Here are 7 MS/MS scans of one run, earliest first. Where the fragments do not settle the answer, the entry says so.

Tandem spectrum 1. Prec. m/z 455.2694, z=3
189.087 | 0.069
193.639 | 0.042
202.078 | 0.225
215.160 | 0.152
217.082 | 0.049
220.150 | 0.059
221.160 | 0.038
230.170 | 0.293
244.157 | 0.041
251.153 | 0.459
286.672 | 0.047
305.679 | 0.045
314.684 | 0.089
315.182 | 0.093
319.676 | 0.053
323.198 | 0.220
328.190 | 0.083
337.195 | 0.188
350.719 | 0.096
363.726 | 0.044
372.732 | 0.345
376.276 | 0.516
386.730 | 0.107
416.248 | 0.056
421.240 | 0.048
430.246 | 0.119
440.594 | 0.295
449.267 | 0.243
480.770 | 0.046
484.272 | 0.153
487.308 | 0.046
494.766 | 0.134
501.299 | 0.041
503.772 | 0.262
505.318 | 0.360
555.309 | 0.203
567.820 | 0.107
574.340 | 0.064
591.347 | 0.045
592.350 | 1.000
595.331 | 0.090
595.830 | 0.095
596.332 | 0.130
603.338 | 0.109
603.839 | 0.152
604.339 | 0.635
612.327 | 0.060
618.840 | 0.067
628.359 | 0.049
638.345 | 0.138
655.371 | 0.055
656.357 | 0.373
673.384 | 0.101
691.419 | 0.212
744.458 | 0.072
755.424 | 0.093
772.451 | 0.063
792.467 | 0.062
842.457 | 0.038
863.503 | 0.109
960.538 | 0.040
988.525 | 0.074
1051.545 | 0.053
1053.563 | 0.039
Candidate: [TMT6plex]-RDATVSEK[TMT6plex]
Match confidence: almost certain
Calculated mass: 1362.7873 Da
Precursor mass error: -0.7 ppm
Matched intensity: 59%
From protein: OmpA family protein (EU348_11990, A0A411DNB2)
Fragment annotation: 189.087 -> int SE-CO, 193.639 -> b1++, 217.082 -> int SE, 230.170 -> cleaved tag, 244.157 -> y2-H2O++, 251.153 -> b2++, 286.672 -> b3++, 328.190 -> b4-H2O++, 337.195 -> b4++, 376.276 -> y1+, 386.730 -> b5++, 421.240 -> b6-H2O++, 430.246 -> b6++, 449.267 -> precursor-H2O+++, 484.272 -> b2-NH3+, 487.308 -> y2-H2O+, 494.766 -> b7++, 501.299 -> b2+, 505.318 -> y2+, 555.309 -> b3-NH3+, 574.340 -> y3-H2O+, 592.350 -> y3+, 655.371 -> b4-H2O+, 656.357 -> b4-NH3+, 673.384 -> b4+, 691.419 -> y4+, 744.458 -> a5+, 755.424 -> b5-NH3+, 772.451 -> b5+, 792.467 -> y5+, 842.457 -> b6-NH3+, 863.503 -> y6+, 988.525 -> b7+

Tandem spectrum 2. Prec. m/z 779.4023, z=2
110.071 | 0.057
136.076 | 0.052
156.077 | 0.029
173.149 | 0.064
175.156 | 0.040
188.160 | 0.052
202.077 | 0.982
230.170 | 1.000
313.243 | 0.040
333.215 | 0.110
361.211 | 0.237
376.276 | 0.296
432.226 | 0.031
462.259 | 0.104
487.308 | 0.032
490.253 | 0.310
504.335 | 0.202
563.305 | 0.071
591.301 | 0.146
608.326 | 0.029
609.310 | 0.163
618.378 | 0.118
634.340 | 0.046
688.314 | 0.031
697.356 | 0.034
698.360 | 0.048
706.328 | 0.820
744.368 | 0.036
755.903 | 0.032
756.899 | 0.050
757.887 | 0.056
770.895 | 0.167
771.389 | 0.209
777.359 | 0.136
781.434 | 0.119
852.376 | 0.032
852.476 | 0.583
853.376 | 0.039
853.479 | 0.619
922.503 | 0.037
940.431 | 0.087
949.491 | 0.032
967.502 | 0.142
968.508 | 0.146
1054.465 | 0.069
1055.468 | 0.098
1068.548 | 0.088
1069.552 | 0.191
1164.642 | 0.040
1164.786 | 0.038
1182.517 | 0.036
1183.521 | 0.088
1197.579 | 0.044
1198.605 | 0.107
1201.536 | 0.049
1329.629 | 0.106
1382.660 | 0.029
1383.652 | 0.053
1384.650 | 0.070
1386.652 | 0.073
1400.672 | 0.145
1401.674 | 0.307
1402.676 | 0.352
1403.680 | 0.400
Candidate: [TMT6plex]-METN[Deamidated]AYNQK[TMT6plex]
Match confidence: almost certain
Calculated mass: 1556.7910 Da
Precursor mass error: -0.6 ppm
Matched intensity: 57%
Fragment annotation: 136.076 -> immonium Y, 230.170 -> cleaved tag, 333.215 -> a1+, 361.211 -> b1+, 376.276 -> y1+, 462.259 -> a2+, 487.308 -> y2-NH3+, 490.253 -> b2+, 504.335 -> y2+, 563.305 -> a3+, 591.301 -> b3+, 618.378 -> y3+, 688.314 -> b4-H2O+, 706.328 -> b4+, 770.895 -> precursor-NH3++, 777.359 -> b5+, 781.434 -> y4+, 852.476 -> y5+, 853.479 -> y5+ 13C, 940.431 -> b6+, 967.502 -> y6+, 968.508 -> y6+ 13C, 1054.465 -> b7+, 1068.548 -> y7+, 1182.517 -> b8+, 1197.579 -> y8+

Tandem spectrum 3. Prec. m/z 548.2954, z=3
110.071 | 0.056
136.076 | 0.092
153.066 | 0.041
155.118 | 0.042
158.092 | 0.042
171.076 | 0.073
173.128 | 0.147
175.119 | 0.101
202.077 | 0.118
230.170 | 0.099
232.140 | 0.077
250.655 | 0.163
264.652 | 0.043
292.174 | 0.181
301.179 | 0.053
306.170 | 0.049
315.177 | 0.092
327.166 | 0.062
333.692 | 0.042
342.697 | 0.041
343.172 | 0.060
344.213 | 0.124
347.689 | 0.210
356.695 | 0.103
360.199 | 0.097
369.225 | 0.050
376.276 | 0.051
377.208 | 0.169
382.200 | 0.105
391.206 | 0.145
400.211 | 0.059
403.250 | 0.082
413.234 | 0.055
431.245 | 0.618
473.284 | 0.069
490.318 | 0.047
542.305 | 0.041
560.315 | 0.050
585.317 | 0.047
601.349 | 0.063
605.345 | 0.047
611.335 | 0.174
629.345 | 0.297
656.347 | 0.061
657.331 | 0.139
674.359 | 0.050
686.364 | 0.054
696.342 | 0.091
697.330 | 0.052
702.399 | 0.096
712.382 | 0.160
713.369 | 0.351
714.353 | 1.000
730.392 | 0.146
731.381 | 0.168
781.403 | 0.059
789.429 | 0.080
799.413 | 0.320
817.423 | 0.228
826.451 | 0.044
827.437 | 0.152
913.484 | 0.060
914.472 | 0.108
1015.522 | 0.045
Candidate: none found

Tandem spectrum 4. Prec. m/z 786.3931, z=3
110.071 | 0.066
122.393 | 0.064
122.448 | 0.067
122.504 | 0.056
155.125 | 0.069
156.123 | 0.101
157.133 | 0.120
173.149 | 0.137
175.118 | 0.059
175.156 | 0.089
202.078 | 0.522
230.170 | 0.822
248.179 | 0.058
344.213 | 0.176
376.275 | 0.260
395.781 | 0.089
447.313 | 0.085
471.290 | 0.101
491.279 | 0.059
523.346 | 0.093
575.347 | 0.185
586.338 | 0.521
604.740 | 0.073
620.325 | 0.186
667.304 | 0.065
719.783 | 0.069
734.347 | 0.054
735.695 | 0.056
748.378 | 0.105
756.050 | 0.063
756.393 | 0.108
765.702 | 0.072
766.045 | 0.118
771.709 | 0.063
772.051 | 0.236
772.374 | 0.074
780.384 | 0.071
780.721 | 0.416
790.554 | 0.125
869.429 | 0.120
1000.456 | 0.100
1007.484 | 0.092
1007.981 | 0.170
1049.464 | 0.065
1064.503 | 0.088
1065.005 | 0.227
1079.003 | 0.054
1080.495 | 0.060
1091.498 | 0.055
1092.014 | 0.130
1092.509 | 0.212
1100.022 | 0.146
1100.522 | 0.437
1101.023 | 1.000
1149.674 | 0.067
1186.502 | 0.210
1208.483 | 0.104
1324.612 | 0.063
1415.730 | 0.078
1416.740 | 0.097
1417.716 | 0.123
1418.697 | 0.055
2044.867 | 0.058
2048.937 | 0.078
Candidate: [TMT6plex]-NFEQYC[Carbamidomethyl]DTEEGK[TMT6plex]K[TMT6plex] plus a sodium ion in place of a proton (+21.982 Da), site not determined
Match confidence: highly likely
From protein: Phosphoenolpyruvate carboxykinase (ATP) (pckA, A0A411DR61)
Fragment annotation: 230.170 -> cleaved tag, 344.213 -> b1+, 376.275 -> y1+, 395.781 -> y3++, 491.279 -> b2+, 575.347 -> y6++, 620.325 -> b3+, 748.378 -> b4+, 780.384 -> precursor-H2O+++, 780.721 -> precursor-NH3+++, 790.554 -> y3+, 869.429 -> y10++, 1007.484 -> y12++, 1007.981 -> y12++ 13C, 1208.483 -> b7+

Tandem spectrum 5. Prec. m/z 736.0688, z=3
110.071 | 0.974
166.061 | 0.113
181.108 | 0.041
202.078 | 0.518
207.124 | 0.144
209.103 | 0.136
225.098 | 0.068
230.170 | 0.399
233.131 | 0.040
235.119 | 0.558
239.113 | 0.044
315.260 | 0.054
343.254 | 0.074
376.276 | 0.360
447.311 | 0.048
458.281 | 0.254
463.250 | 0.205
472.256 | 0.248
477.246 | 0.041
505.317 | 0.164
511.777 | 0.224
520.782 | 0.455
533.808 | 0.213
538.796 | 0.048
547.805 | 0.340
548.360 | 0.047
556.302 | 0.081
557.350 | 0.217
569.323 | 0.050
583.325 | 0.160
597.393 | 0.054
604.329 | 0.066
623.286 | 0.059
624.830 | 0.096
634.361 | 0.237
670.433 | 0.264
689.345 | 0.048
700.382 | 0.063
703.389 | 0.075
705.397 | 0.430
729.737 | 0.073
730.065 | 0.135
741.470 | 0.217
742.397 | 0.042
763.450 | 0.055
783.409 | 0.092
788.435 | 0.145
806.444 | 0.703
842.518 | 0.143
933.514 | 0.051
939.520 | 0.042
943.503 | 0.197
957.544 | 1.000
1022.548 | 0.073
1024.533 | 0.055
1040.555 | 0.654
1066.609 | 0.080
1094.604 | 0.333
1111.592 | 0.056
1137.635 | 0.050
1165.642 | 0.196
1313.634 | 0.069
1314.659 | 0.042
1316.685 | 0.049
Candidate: [TMT6plex]-IDVIATDHAPHTAEEK[TMT6plex] as its M+1 isotope
Match confidence: almost certain
Calculated mass: 2204.1843 Da
Matched intensity: 84%
Fragment annotation: 110.071 -> immonium H, 181.108 -> int HA-CO, 207.124 -> int PH-CO, 209.103 -> int HA, 230.170 -> cleaved tag, 235.119 -> int PH, 239.113 -> int HT, 315.260 -> a1+, 343.254 -> b1+, 376.276 -> y1+, 458.281 -> b2+, 463.250 -> y6-H2O++, 472.256 -> y6++, 505.317 -> y2+, 511.777 -> y7-H2O++, 520.782 -> y7++, 538.796 -> b8-H2O++, 547.805 -> b8++, 556.302 -> y8++, 557.350 -> b3+, 583.325 -> b9++, 624.830 -> y9++, 634.361 -> y3+, 670.433 -> b4+, 700.382 -> b11++, 705.397 -> y4+, 729.737 -> precursor-H2O+++, 730.065 -> precursor-NH3+++, 741.470 -> b5+, 788.435 -> y5-H2O+, 806.444 -> y5+, 842.518 -> b6+, 943.503 -> y6+, 957.544 -> b7+, 1022.548 -> y7-H2O+, 1040.555 -> y7+, 1066.609 -> a8+, 1094.604 -> b8+, 1111.592 -> y8+, 1165.642 -> b9+

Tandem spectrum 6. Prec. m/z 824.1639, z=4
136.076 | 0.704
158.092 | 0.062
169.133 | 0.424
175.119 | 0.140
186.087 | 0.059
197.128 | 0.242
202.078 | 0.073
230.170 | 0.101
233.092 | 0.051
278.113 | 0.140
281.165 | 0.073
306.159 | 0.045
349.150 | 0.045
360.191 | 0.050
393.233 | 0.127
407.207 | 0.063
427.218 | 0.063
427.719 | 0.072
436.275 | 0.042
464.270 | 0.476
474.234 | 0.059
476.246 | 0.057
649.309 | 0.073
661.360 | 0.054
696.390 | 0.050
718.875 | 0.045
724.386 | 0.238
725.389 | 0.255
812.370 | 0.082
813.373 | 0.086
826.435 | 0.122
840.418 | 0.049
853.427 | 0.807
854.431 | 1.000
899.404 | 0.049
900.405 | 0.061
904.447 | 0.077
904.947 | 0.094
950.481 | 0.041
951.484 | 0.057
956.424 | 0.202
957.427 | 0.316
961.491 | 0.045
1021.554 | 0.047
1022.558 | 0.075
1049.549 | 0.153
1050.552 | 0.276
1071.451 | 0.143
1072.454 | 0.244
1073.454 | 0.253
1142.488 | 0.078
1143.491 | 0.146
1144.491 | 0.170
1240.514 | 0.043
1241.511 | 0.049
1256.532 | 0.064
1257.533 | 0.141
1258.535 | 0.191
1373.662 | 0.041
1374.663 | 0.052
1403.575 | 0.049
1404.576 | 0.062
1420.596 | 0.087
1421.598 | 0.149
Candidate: [TMT6plex]-VDK[TMT6plex]DNYQN[Deamidated]NEQLPVMYNDAHASLR
Match confidence: less likely
Fragment annotation: 136.076 -> immonium Y, 158.092 -> y1-NH3+, 175.119 -> y1+, 230.170 -> cleaved tag, 661.360 -> b7++, 718.875 -> b8++, 840.418 -> b10++, 904.447 -> b11++, 904.947 -> b11++ 13C, 1373.662 -> y12+, 1374.663 -> y12+ 13C

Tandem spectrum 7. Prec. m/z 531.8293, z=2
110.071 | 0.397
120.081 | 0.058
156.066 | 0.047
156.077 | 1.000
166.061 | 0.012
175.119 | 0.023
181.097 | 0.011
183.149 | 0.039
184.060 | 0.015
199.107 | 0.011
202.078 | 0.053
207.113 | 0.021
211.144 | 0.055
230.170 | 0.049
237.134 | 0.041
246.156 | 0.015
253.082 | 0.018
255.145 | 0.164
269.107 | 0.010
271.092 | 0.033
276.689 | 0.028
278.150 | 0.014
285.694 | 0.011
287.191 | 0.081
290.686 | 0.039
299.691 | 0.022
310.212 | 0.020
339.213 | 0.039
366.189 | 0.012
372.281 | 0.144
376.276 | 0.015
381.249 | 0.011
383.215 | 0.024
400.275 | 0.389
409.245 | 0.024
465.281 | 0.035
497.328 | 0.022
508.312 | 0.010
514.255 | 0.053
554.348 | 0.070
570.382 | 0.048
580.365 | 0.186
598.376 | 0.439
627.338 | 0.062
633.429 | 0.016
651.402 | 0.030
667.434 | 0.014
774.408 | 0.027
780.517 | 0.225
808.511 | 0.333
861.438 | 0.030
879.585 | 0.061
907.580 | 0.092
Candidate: [TMT6plex]-GIPTPLVH
Match confidence: almost certain
Calculated mass: 1061.6436 Da
Precursor mass error: +0.4 ppm
Matched intensity: 82%
Fragment annotation: 110.071 -> immonium H, 156.077 -> y1+, 181.097 -> int PT-H2O, 183.149 -> int IP-CO, 199.107 -> int PT, 211.144 -> int IP, 230.170 -> cleaved tag, 237.134 -> y2-H2O+, 255.145 -> y2+, 287.191 -> b1+, 310.212 -> int PLV, 372.281 -> a2+, 400.275 -> b2+, 409.245 -> int IPTP, 465.281 -> y4+, 497.328 -> b3+, 508.312 -> int PTPLV, 570.382 -> a4+, 580.365 -> b4-H2O+, 598.376 -> b4+, 780.517 -> a6+, 808.511 -> b6+, 879.585 -> a7+, 907.580 -> b7+

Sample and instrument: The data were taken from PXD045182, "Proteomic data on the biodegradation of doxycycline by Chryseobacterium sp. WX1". The sample derives from Chryseobacterium sp. P567. Recorded for this sample: strain: WX1; material: cells; time: 24 h; medium: doxycycline degradation medium. Enzymatic digestion was performed using trypsin. The spectra come from Orbitrap Exploris 480, and fragmentation was by HCD.